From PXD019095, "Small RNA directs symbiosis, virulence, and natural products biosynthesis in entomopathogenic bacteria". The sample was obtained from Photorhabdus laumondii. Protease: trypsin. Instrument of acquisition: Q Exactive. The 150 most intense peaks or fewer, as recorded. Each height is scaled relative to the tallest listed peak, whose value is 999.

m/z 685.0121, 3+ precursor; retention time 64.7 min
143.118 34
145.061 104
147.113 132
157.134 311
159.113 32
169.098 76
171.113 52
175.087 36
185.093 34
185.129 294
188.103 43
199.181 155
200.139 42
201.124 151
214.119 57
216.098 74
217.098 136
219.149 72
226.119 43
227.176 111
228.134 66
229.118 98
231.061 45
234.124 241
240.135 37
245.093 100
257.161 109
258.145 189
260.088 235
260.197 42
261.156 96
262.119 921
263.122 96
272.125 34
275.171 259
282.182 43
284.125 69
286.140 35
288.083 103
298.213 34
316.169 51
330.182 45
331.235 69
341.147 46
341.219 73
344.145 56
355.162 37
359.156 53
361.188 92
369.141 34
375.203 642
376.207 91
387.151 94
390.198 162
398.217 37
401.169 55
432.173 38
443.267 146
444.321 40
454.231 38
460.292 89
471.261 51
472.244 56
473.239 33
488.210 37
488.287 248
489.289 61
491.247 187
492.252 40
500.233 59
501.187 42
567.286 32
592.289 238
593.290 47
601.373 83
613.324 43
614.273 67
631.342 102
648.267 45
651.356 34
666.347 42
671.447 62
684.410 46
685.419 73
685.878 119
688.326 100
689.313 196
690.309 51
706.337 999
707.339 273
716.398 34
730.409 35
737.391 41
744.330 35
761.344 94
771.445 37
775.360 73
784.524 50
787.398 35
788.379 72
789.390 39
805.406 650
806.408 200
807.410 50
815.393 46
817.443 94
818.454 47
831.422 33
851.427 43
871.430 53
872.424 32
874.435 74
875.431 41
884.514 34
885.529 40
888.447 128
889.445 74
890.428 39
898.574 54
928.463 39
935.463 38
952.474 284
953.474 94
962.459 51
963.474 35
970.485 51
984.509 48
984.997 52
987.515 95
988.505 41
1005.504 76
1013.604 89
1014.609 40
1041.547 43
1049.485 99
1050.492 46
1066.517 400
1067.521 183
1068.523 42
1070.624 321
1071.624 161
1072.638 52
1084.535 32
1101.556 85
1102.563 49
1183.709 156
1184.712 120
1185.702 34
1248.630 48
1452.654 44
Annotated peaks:
y1+: 147.113
NT-CO internal: 188.103
LI-CO internal: 199.181
NL-CO internal: 200.139
ID-CO internal: 201.124
VN internal: 214.119
NT internal: 216.098
LI internal: 227.176
NL internal: 228.134
ID internal: 229.118
DD internal: 231.061
a2+: 234.124
b2-NH3+: 245.093
y2-H2O+: 257.161
y2-NH3+: 258.145
b2+: 262.119
b2+ iso1: 263.122
DGV internal: 272.125
y2+: 275.171
DDG internal: 288.083
NLI internal: 341.219
IDD internal: 344.145
VNF internal: 361.188
b3+: 375.203
b3+ iso1: 376.207
DDGV internal: 387.151
y3+: 390.198
IDDG internal: 401.169
NTTD internal: 432.173
a4+: 460.292
b4-NH3+: 471.261
y4-H2O+: 473.239
b4+: 488.287
b4+ iso1: 489.289
y4+: 491.247
y4+ iso1: 492.252
y5+: 592.289
y5+ iso1: 593.290
b5+: 601.373
y6-H2O+: 688.326
y6-NH3+: 689.313
y6-NH3+ iso1: 690.309
y6+: 706.337
y6+ iso1: 707.339
b6+: 716.398
y7-H2O+: 787.398
y7-NH3+: 788.379
y7-NH3+ iso1: 789.390
y7+: 805.406
y7+ iso1: 806.408
y7+ iso2: 807.410
b7+: 831.422
b8+: 888.447
b8+ iso1: 889.445
y8+: 952.474
y8+ iso1: 953.474
b9-NH3+: 970.485
b9+: 987.515
b9+ iso1: 988.505
y9-NH3+: 1049.485
y9-NH3+ iso1: 1050.492
y9+: 1066.517
y9+ iso1: 1067.521
y9+ iso2: 1068.523
b10-NH3+: 1084.535
b10+: 1101.556
b10+ iso1: 1102.563
b11+: 1248.630
y13+: 1452.654
Likeliest peptide: FNLIIDDGVNFVNTTDQK
Estimated confidence: very high, 99%
Calculated monoisotopic mass: 2052.0164 Da
Explained intensity: 64%
Bond coverage: 16 of 17
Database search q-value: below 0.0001
Species: Photorhabdus laumondii